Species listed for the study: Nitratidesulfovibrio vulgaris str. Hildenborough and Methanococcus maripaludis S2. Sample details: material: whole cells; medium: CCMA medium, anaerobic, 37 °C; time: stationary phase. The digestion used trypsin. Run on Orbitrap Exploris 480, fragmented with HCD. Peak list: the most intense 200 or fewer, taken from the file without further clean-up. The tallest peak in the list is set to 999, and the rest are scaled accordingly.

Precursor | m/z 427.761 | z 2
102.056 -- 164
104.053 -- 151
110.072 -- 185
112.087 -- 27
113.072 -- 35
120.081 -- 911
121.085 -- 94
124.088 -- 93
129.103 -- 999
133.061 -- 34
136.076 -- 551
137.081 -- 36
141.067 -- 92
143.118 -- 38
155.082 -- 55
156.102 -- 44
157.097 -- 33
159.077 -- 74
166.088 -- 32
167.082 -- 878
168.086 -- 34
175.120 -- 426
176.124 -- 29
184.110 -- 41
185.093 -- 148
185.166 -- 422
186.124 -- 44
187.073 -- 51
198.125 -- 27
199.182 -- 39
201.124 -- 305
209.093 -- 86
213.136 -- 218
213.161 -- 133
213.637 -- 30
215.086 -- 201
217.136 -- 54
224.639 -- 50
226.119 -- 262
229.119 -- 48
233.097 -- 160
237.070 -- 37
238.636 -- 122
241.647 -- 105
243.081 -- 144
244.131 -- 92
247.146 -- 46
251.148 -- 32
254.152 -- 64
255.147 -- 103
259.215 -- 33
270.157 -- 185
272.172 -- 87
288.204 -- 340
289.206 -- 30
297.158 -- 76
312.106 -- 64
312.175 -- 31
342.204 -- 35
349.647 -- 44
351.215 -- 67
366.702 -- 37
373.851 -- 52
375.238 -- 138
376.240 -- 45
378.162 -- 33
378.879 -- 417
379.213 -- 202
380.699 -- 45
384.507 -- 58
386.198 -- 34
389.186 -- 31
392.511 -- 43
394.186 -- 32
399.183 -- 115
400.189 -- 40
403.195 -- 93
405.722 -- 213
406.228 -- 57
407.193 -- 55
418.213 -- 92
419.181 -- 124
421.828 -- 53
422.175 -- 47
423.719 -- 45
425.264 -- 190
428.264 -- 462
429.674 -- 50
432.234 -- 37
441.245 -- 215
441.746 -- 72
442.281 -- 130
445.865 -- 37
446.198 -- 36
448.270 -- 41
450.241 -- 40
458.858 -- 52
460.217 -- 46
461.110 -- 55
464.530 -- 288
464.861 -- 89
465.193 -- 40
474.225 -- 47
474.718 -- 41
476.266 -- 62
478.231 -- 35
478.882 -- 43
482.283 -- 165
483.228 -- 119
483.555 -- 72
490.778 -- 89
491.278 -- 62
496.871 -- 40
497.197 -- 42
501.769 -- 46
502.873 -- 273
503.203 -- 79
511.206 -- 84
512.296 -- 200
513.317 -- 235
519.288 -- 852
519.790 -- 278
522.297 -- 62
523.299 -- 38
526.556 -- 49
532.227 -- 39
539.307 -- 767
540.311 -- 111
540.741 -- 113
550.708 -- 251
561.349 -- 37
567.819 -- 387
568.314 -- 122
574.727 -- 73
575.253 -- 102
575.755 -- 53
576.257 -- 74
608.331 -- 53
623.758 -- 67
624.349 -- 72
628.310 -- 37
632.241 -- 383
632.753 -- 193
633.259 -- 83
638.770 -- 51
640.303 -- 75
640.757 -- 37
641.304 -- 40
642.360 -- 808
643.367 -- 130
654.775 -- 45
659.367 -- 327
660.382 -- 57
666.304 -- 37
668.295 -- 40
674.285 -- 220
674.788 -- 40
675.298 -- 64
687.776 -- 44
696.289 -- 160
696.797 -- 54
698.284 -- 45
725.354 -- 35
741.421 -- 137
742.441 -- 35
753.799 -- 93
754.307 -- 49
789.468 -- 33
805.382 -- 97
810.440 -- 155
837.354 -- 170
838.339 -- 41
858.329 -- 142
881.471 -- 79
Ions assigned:
- 175.12: y1
- 272.17: y2
- 442.28: y4
- 513.32: y5
- 642.36: y6
- 741.42: y7
- 213.16: b2
- 342.20: b3
- 255.15: y2-NH3
- 624.35: y6-H2O
- 185.17: a2
- 102.06: immonium E
- 112.09: immonium R-NH3
- 176.12: y1 13C
- 643.37: y6 13C
Assignment: LVEAGLPR
Probability correct: 0.90
Mods: none; Explained intensity: 13%; Bond coverage: 6 of 7; Organism: Nitratidesulfovibrio vulgaris; Precursor neutral mass: 853.507 Da; Stretches of unproven order: G5-L6